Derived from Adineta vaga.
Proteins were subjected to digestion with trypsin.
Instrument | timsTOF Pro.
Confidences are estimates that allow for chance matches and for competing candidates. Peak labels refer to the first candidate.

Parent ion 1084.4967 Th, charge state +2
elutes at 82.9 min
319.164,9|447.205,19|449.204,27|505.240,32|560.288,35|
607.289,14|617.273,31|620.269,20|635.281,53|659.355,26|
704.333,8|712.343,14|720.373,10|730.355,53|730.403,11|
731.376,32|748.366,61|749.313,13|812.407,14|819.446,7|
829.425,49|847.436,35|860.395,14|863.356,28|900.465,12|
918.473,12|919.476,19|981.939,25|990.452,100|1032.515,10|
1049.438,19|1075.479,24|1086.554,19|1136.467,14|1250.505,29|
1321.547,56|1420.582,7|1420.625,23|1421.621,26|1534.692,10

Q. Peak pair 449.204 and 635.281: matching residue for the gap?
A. A gap of 186.077 fits tryptophan (W), residue mass 186.079.

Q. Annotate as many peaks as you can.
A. 319.16: y3 +GDK | 505.24: y4 +W | 620.27: y5 +D | 749.31: y6 +E | 863.36: y7 +N | 1049.44: y8 +W | 1136.47: y9 +S | 1250.51: y10 +N | 1321.55: y11 +A | 1420.63: y12 +V | 860.40: y14++ +WL | 990.45: y16++ +PY | 449.20: b4 | 635.28: b5 +W | 748.37: b6 +L | 847.44: b7 +V | 918.47: b8 +A | 1032.52: b9 +N | 981.94: y16-NH3++ | 617.27: b5-H2O | 730.36: b6-H2O | 829.43: b7-H2O | 900.47: b8-H2O | 607.29: a5 | 720.37: a6 | 819.45: a7 | 1075.48: prec-H2O++ | 447.21: PYW internal | 560.29: PYWL internal | 659.36: PYWLV internal | 1421.62: y12 13C

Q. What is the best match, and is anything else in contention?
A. STPYWLVANSWNEDWGDK (0.99)

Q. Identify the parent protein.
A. Cathepsin B-like cysteine proteinase (XAT740_LOCUS57542, A0A816FR37, Adineta ricciae), residues 297 to 314 (other genes whose proteins hold it: 11).

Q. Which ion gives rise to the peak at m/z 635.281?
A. m/z 635.281 is labelled b5, which refers to the first 5 residues (STPYW), charge 1+.

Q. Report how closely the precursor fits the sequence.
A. A theoretical m/z of 1084.4896 puts the error at +6.5 ppm.

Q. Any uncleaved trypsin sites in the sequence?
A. No.